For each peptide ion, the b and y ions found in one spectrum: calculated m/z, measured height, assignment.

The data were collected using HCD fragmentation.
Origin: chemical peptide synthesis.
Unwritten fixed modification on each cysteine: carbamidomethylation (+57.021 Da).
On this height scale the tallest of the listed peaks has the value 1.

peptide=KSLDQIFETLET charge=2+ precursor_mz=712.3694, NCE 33
picco 120.0655: 0.490 = y1
picco 216.1343: 0.039 = b2
picco 249.1081: 0.235 = y2
picco 329.2183: 0.078 = b3
picco 343.1976: 0.039 = b6++
picco 362.1922: 0.059 = y3
picco 416.7318: 0.118 = b7++
picco 444.2453: 0.177 = b4
picco 463.2399: 0.039 = y4
picco 481.2531: 0.098 = b8++
picco 531.7769: 0.235 = b9++
picco 572.3038: 0.255 = b5
picco 685.3879: 0.980 = b6
picco 832.4564: 0.510 = b7
picco 961.4989: 0.667 = b8
picco 1062.5466: 1.000 = b9
picco 1175.6306: 0.353 = b10
picco 1304.6732: 0.059 = b11

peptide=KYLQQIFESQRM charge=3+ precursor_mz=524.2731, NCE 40
picco 150.0583: 0.110 = y1
picco 267.1577: 0.070 = b4++
picco 292.1656: 0.050 = b2
picco 306.1594: 0.110 = y2
picco 331.1870: 0.040 = b5++
picco 399.1842: 0.030 = y6++
picco 405.2496: 0.190 = b3
picco 434.2180: 0.110 = y3
picco 521.2501: 0.770 = y4
picco 533.3082: 0.180 = b4
picco 650.2927: 0.860 = y5
picco 661.3668: 0.300 = b5
picco 774.4509: 0.120 = b6
picco 797.3610: 1.000 = y6
picco 910.4451: 0.090 = y7

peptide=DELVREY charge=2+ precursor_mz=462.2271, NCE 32
picco 182.0812: 0.320 = y1
picco 245.0768: 0.540 = b2
picco 311.1237: 0.010 = y2
picco 340.1923: 0.020 = y5++
picco 358.1609: 0.060 = b3
picco 467.2249: 0.360 = y3
picco 566.2933: 0.860 = y4
picco 613.3304: 0.030 = b5
picco 679.3774: 1.000 = y5
picco 742.3730: 0.020 = b6
picco 808.4199: 0.020 = y6

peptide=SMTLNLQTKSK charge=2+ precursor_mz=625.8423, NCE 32
picco 147.1128: 0.140 = y1
picco 219.0798: 0.570 = b2
picco 234.1448: 0.250 = y2
picco 320.1275: 0.480 = b3
picco 362.2398: 0.150 = y3
picco 409.7402: 0.060 = y7++
picco 433.2115: 0.020 = b4
picco 463.2875: 0.280 = y4
picco 466.2822: 0.130 = y8++
picco 516.8060: 0.520 = y9++
picco 547.2545: 0.020 = b5
picco 582.3263: 0.090 = y10++
picco 591.3461: 0.260 = y5
picco 660.3385: 0.030 = b6
picco 704.4301: 0.360 = y6
picco 818.4730: 1.000 = y7
picco 931.5571: 0.490 = y8
picco 1032.6047: 0.850 = y9

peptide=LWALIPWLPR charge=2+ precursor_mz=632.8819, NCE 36
picco 175.1190: 0.050 = y1
picco 272.1717: 0.300 = y2
picco 300.1707: 0.360 = b2
picco 334.6976: 0.030 = y5++
picco 371.2078: 0.480 = b3
picco 385.2558: 0.030 = y3
picco 484.2918: 0.090 = b4
picco 571.3351: 0.030 = y4
picco 668.3879: 1.000 = y5
picco 781.4719: 0.220 = y6
picco 894.5560: 0.230 = y7
picco 965.5931: 0.610 = y8

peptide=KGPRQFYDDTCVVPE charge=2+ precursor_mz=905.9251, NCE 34
picco 148.0604: 0.020 = y1
picco 245.1132: 1.000 = y2
picco 344.1816: 0.070 = y3
picco 496.7511: 0.040 = b8++
picco 554.2645: 0.110 = b9++
picco 567.3362: 0.010 = b5
picco 604.7884: 0.120 = b10++
picco 684.8037: 0.390 = b11++
picco 714.4045: 0.030 = b6
picco 734.3379: 0.250 = b12++
picco 783.8721: 0.090 = b13++
picco 877.4679: 0.030 = b7
picco 992.4948: 0.070 = b8
picco 1107.5217: 0.080 = b9
picco 1208.5695: 0.030 = b10
picco 1368.6001: 0.010 = b11
picco 1467.6686: 0.020 = b12
picco 1566.7369: 0.020 = b13

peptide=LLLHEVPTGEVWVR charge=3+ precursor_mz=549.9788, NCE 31
picco 175.1190: 0.210 = y1
picco 227.1754: 0.160 = b2
picco 230.6370: 0.040 = y3++
picco 274.1874: 0.190 = y2
picco 280.1712: 0.090 = y4++
picco 303.6841: 0.020 = b5++
picco 344.6925: 0.010 = y5++
picco 353.2183: 0.050 = b6++
picco 401.7447: 0.050 = b7++
picco 452.2686: 0.030 = b8++
picco 460.2667: 1.000 = y3
picco 472.2534: 0.210 = y8++
picco 477.3184: 0.090 = b4
picco 480.7793: 0.020 = b9++
picco 545.3006: 0.030 = b10++
picco 559.3351: 0.650 = y4
picco 606.3610: 0.420 = b5
picco 654.8384: 0.020 = y11++
picco 688.3777: 0.200 = y5
picco 705.4294: 0.950 = b6
picco 711.3804: 0.020 = y12++
picco 745.3992: 0.770 = y6
picco 846.4468: 0.350 = y7
picco 903.5298: 0.030 = b8
picco 943.4996: 0.220 = y8
picco 960.5513: 0.070 = b9
picco 1042.5680: 0.010 = y9
picco 1089.5939: 0.160 = b10
picco 1171.6106: 0.030 = y10
picco 1188.6624: 0.020 = b11

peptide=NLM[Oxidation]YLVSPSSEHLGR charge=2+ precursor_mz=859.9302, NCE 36
picco 175.1190: 0.060 = y1
picco 228.1343: 0.220 = b2
picco 232.1404: 0.090 = y2
picco 345.2245: 0.060 = y3
picco 375.1697: 0.570 = b3
picco 441.7250: 0.030 = y8++
picco 482.2834: 0.250 = y4
picco 485.2411: 0.010 = y9++
picco 538.2330: 0.220 = b4
picco 611.3260: 0.020 = y5
picco 651.3171: 0.110 = b5
picco 698.3580: 0.040 = y6
picco 750.3855: 0.020 = b6
picco 785.3900: 0.060 = y7
picco 837.4175: 0.040 = b7
picco 882.4428: 0.670 = y8
picco 969.4749: 1.000 = y9
picco 1068.5432: 0.800 = y10
picco 1181.6273: 0.350 = y11
picco 1344.6907: 0.330 = y12
picco 1491.7261: 0.020 = y13

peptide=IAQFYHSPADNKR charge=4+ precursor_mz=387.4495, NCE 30
picco 175.1190: 0.380 = y1
picco 185.1284: 0.140 = b2
picco 209.1321: 0.500 = y3++
picco 266.6455: 0.040 = y4++
picco 302.1641: 0.020 = y5++
picco 303.2139: 0.170 = y2
picco 308.8264: 0.050 = y8+++
picco 350.6905: 0.470 = y6++
picco 363.1808: 0.050 = y9+++
picco 394.2065: 0.270 = y7++
picco 412.2036: 0.040 = y10+++
picco 417.2568: 0.390 = y3
picco 454.8898: 0.030 = y11+++
picco 460.2554: 0.020 = b4
picco 462.7359: 0.620 = y8++
picco 478.5689: 0.020 = y12+++
picco 532.2838: 0.300 = y4
picco 544.2676: 0.190 = y9++
picco 603.3209: 0.280 = y5
picco 617.8018: 0.470 = y10++
picco 681.8311: 0.030 = y11++
picco 700.3737: 1.000 = y6
picco 787.4057: 0.570 = y7
picco 924.4646: 0.100 = y8
picco 1087.5280: 0.010 = y9

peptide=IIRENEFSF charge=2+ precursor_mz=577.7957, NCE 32
picco 166.0863: 0.590 = y1
picco 227.1754: 0.030 = b2
picco 253.1183: 0.530 = y2
picco 378.2060: 0.080 = b6++
picco 383.2765: 0.050 = b3
picco 400.1867: 0.030 = y3
picco 495.2562: 0.030 = b8++
picco 512.3191: 0.030 = b4
picco 626.3621: 0.110 = b5
picco 755.4046: 1.000 = b6
picco 902.4730: 0.620 = b7
picco 928.4159: 0.130 = y7
picco 989.5051: 0.350 = b8
picco 1041.5000: 0.040 = y8

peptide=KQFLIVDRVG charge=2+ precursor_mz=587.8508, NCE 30
picco 257.1608: 0.170 = b2
picco 331.2088: 0.213 = y3
picco 404.2292: 0.128 = b3
picco 446.2358: 0.128 = y4
picco 500.8005: 0.064 = b8++
picco 517.3133: 0.106 = b4
picco 545.3042: 0.426 = y5
picco 550.3348: 0.043 = b9++
picco 630.3973: 0.085 = b5
picco 658.3882: 0.468 = y6
picco 771.4723: 0.404 = y7
picco 844.4927: 0.043 = b7
picco 918.5407: 1.000 = y8
picco 1046.5994: 0.404 = y9

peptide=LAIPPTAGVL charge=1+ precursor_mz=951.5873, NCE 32
picco 185.1284: 0.010 = b2
picco 557.3293: 0.050 = y6
picco 654.3821: 1.000 = y7
picco 664.4028: 0.030 = b7
picco 721.4243: 0.010 = b8
picco 767.4662: 0.020 = y8
picco 820.4927: 0.020 = b9

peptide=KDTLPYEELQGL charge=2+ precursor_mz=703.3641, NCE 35
picco 132.1019: 0.640 = y1
picco 189.1234: 0.830 = y2
picco 244.1292: 1.000 = b2
picco 317.1819: 0.280 = y3
picco 345.1768: 0.160 = b3
picco 424.2134: 0.080 = b7++
picco 430.2660: 0.370 = y4
picco 458.2609: 0.930 = b4
picco 488.7347: 0.060 = b8++
picco 555.3137: 0.120 = b5
picco 559.3086: 0.020 = y5
picco 637.8168: 0.030 = b11++
picco 688.3512: 0.020 = y6
picco 718.3770: 0.240 = b6
picco 847.4196: 0.370 = b7
picco 948.4673: 0.250 = y8
picco 976.4622: 0.860 = b8
picco 1061.5514: 0.100 = y9
picco 1089.5463: 0.270 = b9
picco 1217.6049: 0.080 = b10
picco 1274.6263: 0.030 = b11

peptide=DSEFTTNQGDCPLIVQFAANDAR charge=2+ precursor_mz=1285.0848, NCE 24
picco 175.1190: 0.100 = y1
picco 246.1561: 0.170 = y2
picco 332.1089: 0.070 = b3
picco 361.1830: 0.110 = y3
picco 475.2259: 0.210 = y4
picco 479.1772: 0.060 = b4
picco 546.2631: 0.330 = y5
picco 580.2249: 0.080 = b5
picco 617.3002: 0.380 = y6
picco 681.2726: 0.050 = b6
picco 764.3686: 0.390 = y7
picco 795.3156: 0.060 = b7
picco 887.9307: 0.030 = y16++
picco 892.4272: 0.760 = y8
picco 923.3741: 0.190 = b8
picco 944.9521: 0.040 = y17++
picco 980.3956: 0.040 = b9
picco 991.4955: 1.000 = y9
picco 995.4760: 0.070 = y18++
picco 1045.9999: 0.080 = y19++
picco 1095.4225: 0.060 = b10
picco 1104.5796: 0.250 = y10
picco 1119.5341: 0.050 = y20++
picco 1217.6637: 0.030 = y11
picco 1255.4531: 0.100 = b11
picco 1314.7164: 0.380 = y12
picco 1465.5900: 0.070 = b13
picco 1474.7471: 0.150 = y13
picco 1578.6741: 0.120 = b14
picco 1589.7740: 0.060 = y14
picco 1646.7955: 0.250 = y15
picco 1677.7424: 0.070 = b15
picco 1774.8541: 0.070 = y16
picco 1805.8010: 0.030 = b16
picco 1888.8970: 0.060 = y17
picco 1952.8695: 0.010 = b17
picco 1989.9447: 0.030 = y18